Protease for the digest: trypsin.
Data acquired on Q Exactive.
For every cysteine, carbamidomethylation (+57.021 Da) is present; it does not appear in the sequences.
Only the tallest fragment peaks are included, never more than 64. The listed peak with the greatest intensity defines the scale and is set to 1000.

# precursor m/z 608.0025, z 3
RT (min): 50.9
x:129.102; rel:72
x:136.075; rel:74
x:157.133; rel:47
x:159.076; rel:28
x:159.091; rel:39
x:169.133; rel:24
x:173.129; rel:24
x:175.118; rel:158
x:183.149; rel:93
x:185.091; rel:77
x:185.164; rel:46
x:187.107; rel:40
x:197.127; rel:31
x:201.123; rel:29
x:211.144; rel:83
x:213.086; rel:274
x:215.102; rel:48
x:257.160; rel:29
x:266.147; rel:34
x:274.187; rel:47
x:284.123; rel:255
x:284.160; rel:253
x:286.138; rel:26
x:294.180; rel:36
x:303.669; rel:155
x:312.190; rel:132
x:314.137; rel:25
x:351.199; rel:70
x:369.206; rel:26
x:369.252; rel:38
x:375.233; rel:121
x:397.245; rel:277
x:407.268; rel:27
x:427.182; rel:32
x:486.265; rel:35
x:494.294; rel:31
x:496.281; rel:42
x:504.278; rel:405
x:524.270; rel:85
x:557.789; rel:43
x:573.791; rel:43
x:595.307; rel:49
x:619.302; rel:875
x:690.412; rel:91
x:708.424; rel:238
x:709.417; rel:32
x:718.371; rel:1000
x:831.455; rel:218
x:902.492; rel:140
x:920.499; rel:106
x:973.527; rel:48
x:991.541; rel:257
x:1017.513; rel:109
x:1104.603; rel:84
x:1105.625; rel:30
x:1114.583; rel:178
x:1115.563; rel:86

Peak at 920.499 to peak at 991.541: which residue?
The observed gap, 71.042, agrees with the residue mass of alanine (A), 71.037.

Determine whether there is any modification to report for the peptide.
None to report.

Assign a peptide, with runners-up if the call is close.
{"SPVLPITPDAIVDETVR": "99%"}

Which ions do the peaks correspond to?
175.118: y1; 274.187: y2; 375.233: y3; 504.278: y4; 619.302: y5; 718.371: y6; 831.455: y7; 902.492: y8; 1017.513: y9; 557.789: y10²⁺; 185.091: b2; 284.160: b3; 397.245: b4; 494.294: b5; 708.424: b7; 920.499: b9; 991.541: b10; 257.160: y2-NH3; 486.265: y4-H2O; 266.147: b3-H2O; 690.412: b7-H2O; 973.527: b10-H2O; 169.133: PV-CO internal; 173.129: TV-CO internal; 183.149: LP-CO internal; 187.107: VD-CO internal; 197.127: PV internal; 201.123: TV internal; 211.144: LP internal; 213.086: PD internal; 215.102: VD internal; 284.123: PDA internal; 294.180: PIT-H2O internal; 312.190: PIT internal; 524.270: PITPD internal; 595.307: PITPDA internal

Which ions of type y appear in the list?
y1, y2, y3, y4, y5, y6, y7, y8, y9 and y10.

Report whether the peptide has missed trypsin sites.
None present.

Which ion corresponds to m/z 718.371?
The annotation at m/z 718.371 is y6, which stands for the last 6 residues (VDETVR), charge 1+.

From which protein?
Oxalate Biosynthetic Component A N-terminal domain-containing protein (WT26_26395, A0A1B4PZT2, Burkholderia cepacia), residues 197 to 213 (shared; other genes: 12).